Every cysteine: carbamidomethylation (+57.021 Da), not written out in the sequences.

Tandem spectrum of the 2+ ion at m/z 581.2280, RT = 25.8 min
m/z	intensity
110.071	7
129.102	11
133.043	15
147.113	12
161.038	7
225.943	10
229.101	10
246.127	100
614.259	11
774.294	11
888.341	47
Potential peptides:
1. CINCCSGYK [firm, 99%]
Mods: only the fixed ones; Elemental formula: C45H72N14O16S3; Calculated mass: 1160.4413 Da; Error: +0.1 ppm; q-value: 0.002; Observed mass: 1160.441 Da
Matched peaks:
129.102  y1-H2O
133.043  a1
147.113  y1
246.127  a2
614.259  y5
774.294  y6
888.341  y7

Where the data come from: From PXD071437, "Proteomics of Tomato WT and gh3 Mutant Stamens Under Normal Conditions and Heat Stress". Sample organism: Solanum lycopersicum. Experimental condition: strain: Micro-Tom; material: stamens from 10 mm floral buds. Protein digestion was performed with trypsin. Spectra were acquired on Q Exactive.